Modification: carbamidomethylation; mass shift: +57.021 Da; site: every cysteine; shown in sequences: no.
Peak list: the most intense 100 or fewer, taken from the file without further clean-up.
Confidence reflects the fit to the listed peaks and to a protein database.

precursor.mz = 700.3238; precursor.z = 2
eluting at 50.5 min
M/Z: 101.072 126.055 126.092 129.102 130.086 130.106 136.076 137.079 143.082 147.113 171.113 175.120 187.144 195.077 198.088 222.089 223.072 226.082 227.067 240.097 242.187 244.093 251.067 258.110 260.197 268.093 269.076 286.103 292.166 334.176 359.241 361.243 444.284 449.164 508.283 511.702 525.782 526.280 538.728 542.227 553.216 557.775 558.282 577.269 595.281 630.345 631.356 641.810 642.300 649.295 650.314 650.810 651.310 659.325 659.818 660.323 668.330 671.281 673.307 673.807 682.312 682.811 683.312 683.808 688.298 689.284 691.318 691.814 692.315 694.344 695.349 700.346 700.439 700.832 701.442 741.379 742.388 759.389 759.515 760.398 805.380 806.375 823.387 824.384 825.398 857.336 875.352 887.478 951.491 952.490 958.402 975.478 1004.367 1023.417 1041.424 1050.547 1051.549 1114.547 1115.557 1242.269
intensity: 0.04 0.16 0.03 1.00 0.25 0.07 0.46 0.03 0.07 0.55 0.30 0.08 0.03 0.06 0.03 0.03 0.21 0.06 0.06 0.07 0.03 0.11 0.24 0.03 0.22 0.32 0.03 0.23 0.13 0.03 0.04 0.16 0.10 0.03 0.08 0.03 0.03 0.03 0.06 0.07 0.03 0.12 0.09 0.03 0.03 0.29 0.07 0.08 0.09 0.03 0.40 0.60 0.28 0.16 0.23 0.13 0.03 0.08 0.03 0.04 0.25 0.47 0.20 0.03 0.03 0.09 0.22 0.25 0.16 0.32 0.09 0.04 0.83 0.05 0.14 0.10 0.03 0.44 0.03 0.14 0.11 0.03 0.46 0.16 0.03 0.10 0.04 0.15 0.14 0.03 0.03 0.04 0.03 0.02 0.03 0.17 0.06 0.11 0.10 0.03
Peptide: [Acetyl]-QDYKEGEM[Oxidation]TLK
Est. probability: 0.75
Fragment annotation:
| m/z | ion |
|---|---|
| 101.07 | immonium Q |
| 129.10 | y1-H2O |
| 130.09 | y1-NH3 |
| 130.11 | y1-H2O isotope |
| 136.08 | immonium Y |
| 137.08 | immonium Y isotope |
| 143.08 | a1 |
| 147.11 | y1 |
| 242.19 | y2-H2O |
| 258.11 | a2 |
| 260.20 | y2 |
| 268.09 | b2-H2O |
| 269.08 | b2-NH3 |
| 286.10 | b2 |
| 361.24 | y3 |
| 444.28 | y4-CH4SO |
| 449.16 | b3 |
| 508.28 | y4 |
| 557.78 | y9^2+ |
| 558.28 | y9^2+ isotope |
| 630.35 | y6-CH4SO |
| 668.33 | precursor-CH4SO^2+ |
| 688.30 | b5-H2O |
| 689.28 | b5-NH3 |
| 691.32 | precursor-H2O^2+ |
| 691.81 | precursor-NH3^2+ |
| 692.32 | precursor-NH3^2+ isotope |
| 694.34 | y6 |
| 695.35 | y6 isotope |
| 759.39 | y7-CH4SO |
| 760.40 | y7-CH4SO isotope |
| 805.38 | y7-H2O |
| 823.39 | y7 |
| 824.38 | y7 isotope |
| 887.48 | y8-CH4SO |
| 951.49 | y8 |
| 952.49 | y8 isotope |
| 1050.55 | y9-CH4SO |
| 1051.55 | y9-CH4SO isotope |
| 1114.55 | y9 |
| 1115.56 | y9 isotope |

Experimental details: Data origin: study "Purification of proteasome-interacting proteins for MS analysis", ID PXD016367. The sample was obtained from Homo sapiens. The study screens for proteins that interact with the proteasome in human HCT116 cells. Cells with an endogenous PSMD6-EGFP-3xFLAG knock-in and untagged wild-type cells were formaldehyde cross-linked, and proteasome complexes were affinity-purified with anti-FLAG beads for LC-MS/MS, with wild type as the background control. Recorded for this sample: strain: HCT116; material: cells; genotype: PSMD6-EGFP-3xFLAG knock-in (homozygous); treatment: formaldehyde cross-linking 0.2%; extract: anti-FLAG pull-down, FLAG peptide elution. The protease here was trypsin. The instrument was Q Exactive, and the fragmentation method was HCD.